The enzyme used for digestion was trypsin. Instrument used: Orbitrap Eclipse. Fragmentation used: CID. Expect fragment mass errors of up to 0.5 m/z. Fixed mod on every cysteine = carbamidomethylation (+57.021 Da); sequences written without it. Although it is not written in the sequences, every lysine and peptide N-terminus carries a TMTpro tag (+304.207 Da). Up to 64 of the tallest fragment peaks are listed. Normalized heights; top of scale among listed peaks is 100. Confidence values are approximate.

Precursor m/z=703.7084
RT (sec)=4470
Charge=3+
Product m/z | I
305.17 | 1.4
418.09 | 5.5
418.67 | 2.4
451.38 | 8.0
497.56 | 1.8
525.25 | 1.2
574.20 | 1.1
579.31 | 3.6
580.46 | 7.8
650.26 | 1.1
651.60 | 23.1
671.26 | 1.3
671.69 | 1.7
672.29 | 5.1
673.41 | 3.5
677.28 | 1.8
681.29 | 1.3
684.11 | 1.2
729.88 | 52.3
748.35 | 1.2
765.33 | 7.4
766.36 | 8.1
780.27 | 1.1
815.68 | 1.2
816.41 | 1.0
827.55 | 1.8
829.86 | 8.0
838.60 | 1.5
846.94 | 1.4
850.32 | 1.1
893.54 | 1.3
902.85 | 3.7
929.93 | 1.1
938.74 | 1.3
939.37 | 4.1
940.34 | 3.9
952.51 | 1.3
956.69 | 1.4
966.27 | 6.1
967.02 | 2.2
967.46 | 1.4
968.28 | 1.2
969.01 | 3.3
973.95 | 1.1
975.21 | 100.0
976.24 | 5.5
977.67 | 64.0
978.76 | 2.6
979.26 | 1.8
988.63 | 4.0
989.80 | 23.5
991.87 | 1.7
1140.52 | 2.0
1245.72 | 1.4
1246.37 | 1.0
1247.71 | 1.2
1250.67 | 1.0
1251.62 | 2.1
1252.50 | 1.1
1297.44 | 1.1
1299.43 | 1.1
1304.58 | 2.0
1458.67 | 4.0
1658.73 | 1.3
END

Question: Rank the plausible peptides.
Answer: IRPYCYWDAEK (secure, 99%)

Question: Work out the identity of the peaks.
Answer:
- y1+, 451.38
- b6++, 579.31
- y2+, 580.46
- y3+, 651.60
- b7++, 672.29
- b8++, 729.88
- b9++, 765.33
- y4+, 766.36
- b10++, 829.86
- b8+, 1458.67

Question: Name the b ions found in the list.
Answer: b6, b7, b8, b9 and b10.

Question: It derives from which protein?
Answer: Aspartate aminotransferase, cytoplasmic (Got1, P05201), residues 156 to 166.